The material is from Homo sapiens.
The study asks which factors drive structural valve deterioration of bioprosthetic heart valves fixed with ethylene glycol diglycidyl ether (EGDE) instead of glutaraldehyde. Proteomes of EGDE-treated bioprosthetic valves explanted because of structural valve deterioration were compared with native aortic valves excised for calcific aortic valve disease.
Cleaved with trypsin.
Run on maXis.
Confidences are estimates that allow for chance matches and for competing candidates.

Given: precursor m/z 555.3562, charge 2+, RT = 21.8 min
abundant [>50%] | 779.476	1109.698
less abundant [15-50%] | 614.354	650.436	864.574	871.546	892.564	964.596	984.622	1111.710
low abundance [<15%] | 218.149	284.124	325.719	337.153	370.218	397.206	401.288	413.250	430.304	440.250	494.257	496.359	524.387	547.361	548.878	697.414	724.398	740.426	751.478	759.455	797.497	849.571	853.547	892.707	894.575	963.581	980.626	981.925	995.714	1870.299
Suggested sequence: DIRALIPLAK
Reliability: 90%
Modifications: none | Error: +0.9 ppm | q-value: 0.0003 | Organism: Homo sapiens | Residues the ladder does not order: D1-P7
Assigned peaks: 218.149: y2; 751.478: a7; 779.476: b7; 864.574: y8-NH3; 892.564: b8; 963.581: b9; 1109.698: precursor